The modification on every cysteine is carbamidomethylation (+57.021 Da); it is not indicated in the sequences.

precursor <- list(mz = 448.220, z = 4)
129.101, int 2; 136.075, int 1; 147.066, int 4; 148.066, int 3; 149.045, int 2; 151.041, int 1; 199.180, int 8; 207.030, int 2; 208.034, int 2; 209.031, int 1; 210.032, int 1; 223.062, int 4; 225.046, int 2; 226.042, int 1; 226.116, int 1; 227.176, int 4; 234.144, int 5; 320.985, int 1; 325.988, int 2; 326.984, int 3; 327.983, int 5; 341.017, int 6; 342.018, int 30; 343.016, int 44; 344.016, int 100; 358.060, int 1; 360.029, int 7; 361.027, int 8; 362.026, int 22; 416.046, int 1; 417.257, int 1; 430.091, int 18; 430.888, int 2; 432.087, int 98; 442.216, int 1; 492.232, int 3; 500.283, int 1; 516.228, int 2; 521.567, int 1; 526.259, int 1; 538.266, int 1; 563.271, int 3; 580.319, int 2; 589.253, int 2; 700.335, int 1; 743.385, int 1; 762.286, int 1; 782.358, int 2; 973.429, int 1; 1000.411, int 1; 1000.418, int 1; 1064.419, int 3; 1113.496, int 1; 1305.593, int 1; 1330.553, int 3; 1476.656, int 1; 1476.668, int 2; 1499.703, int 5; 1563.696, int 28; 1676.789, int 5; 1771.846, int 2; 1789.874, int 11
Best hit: LLSGNKLCGM(ox)HAEESK
Est. probability: 0.90
Lower-ranked matches: none close
PTMs: oxidation on M10; Formula: C73H124N22O26S2; Calculated monoisotopic mass: 1788.8499 Da; Explained intensity: 17%; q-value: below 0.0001; Protein: Leucine zipper protein 2 (LUZP2, A0A8D0WZU1); Location: 140-155
Peak annotations: 234.144 (y2); 492.232 (y4); 563.271 (y5); 700.335 (y6); 1064.419 (y9); 589.253 (y10(2+)); 1305.593 (y11); 1476.656 (y13); 1563.696 (y14); 782.358 (y14(2+)); 1676.789 (y15); 227.176 (b2); 1000.418 (y9-CH4SO); 1499.703 (y14-CH4SO); 199.180 (a2); 1789.874 (p)

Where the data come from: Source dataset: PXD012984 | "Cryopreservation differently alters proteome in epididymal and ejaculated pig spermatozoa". Sample from Sus scrofa domesticus. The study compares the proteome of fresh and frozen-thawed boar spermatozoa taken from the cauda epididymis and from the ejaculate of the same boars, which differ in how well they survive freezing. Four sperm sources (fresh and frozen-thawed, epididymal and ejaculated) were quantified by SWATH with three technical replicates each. Recorded for this sample: material: spermatozoa. Protein cleavage by trypsin. Spectrometer: TripleTOF 5600.